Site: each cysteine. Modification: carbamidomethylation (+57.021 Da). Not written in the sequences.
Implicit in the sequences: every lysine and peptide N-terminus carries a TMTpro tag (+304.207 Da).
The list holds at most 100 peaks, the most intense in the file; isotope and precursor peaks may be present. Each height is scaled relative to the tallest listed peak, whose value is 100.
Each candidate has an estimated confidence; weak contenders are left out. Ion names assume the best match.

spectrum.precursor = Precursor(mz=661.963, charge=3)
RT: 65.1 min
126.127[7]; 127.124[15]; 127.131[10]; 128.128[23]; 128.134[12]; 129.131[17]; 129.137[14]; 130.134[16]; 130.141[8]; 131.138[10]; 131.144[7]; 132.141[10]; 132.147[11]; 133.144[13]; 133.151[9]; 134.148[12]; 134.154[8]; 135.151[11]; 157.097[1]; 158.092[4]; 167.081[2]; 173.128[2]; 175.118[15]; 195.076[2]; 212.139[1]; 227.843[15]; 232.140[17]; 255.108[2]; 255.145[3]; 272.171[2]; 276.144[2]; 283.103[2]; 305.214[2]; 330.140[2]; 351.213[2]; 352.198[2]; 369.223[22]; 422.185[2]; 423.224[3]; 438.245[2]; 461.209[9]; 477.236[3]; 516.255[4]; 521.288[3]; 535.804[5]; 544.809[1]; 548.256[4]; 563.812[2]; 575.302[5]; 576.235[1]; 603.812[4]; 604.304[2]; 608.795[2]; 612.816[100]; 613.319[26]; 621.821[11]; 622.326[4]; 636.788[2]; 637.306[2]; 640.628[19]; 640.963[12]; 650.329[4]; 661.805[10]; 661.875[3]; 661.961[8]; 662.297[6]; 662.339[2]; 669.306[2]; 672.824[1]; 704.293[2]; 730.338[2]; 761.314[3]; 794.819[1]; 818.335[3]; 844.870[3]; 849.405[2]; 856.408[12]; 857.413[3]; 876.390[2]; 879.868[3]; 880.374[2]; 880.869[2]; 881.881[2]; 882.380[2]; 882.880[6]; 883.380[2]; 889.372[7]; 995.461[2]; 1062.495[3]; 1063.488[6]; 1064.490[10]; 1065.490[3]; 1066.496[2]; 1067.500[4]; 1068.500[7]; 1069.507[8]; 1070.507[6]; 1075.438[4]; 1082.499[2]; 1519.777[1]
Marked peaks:
175.118  y1
232.140  y2
461.209  y5
576.235  y6
704.293  y8
761.314  y9
818.335  y10
889.372  y11
1075.438  y13
548.256  b7(2+)
669.306  b11(2+)
158.092  y1-NH3
330.140  y3-NH3
640.628  precursor-CH4SO(3+)
661.961  precursor(3+)
305.214  whole tag
126.127  tag reporter
127.124  tag reporter
127.131  tag reporter
128.128  tag reporter
128.134  tag reporter
129.131  tag reporter
129.137  tag reporter
130.134  tag reporter
130.141  tag reporter
131.138  tag reporter
131.144  tag reporter
132.141  tag reporter
132.147  tag reporter
133.144  tag reporter
133.151  tag reporter
134.148  tag reporter
134.154  tag reporter
135.151  tag reporter
640.963  precursor-CH4SO(3+) iso1
662.297  precursor(3+) iso1
Shortlist:
* M[Oxidation]RDADADAGGGADGGDGR [0.99]
Formula: C69[13C]7H123N25[15N]2O33S
Share of listed intensity explained: 48%
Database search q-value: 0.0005
Taxon: Homo sapiens
Order not fixed by the main ion series: M1-D5, A6-D7, G14-D16

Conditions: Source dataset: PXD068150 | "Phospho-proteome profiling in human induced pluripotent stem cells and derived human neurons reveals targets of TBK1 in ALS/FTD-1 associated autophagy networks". The sample comes from Homo sapiens. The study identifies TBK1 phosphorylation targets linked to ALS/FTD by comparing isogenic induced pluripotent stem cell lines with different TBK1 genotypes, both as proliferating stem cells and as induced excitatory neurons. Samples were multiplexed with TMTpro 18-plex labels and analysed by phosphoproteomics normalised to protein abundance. The sample: method: TMTpro 18-plex, Orbitrap HCD MS2. Protease used: trypsin. Acquired with HCD fragmentation.